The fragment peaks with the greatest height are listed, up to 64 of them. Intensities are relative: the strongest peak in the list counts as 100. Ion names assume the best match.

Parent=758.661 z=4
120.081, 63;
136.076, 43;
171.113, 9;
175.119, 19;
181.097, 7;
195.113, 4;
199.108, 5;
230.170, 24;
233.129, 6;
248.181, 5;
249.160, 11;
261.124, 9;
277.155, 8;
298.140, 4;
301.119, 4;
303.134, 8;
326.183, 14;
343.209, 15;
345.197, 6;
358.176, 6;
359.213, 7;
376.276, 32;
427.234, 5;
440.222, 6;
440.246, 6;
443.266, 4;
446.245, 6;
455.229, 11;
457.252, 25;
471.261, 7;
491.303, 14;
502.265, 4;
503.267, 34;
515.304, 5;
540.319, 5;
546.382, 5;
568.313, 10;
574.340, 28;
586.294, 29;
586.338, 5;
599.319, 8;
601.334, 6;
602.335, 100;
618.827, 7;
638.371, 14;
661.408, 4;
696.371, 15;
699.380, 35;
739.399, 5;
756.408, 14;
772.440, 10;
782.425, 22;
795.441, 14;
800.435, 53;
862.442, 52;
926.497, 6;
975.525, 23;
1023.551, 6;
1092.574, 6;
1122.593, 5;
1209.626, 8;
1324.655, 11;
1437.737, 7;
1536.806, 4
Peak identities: y1 175.119; y3 343.209; y4 457.252; y5 586.294; y7 862.442; y8 975.525; y9 1122.593; y10 1209.626; y11 1324.655; y12 1437.737; y13 1536.806; b1 359.213; b2 446.245; b3 503.267; b4 602.335; b6 800.435; y3-NH3 326.183; y4-NH3 440.222; b6-H2O 782.425; a4 574.340; a6 772.440; internal-PT-CO 171.113; internal-PT-H2O 181.097; internal-PP 195.113; internal-PT 199.108; internal-PY-CO 233.129; internal-YI-CO 249.160; internal-PY 261.124; internal-YI 277.155; internal-PPY 358.176; internal-PPPY 455.229; internal-PPYI 471.261; internal-PYIQ 502.265; internal-PPPYI 568.313; internal-PPYIQ 599.319; internal-PYIQV 601.334; internal-PPPYIQ 696.371; imm(F) 120.081; imm(Y) 136.076; intact tag 230.170
ID: [TMT6plex]-ESGVPTPPPYIQVLDSFIYLENPAR
Chance of being right: 90%
Next best: none
Modified residues: a TMT 6/10/11-plex tag on the N-terminus | Chemical formula: C138[13C]4H216N31[15N]O41 | Theoretical neutral mass: 3030.5905 Da | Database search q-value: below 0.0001 | Source protein: CBS (SEM0025, Q8GJL5) | Position in protein: 59-83 | Species: Synechococcus elongatus | Order not fixed by the main ion series: P5-T6, P7-Q12, Y19-L20, P23-A24

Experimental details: The sample under study is from Synechococcus elongatus PCC 7942 = FACHB-805. Sample details: strain: PCC 7942; method: TMT labelling, nanoLC-MS/MS Q Exactive HF-X, HCD DDA; mixed conditions: uninduced, 2 h induced, 4 h induced degron system (3 replicates each). Protease used: trypsin.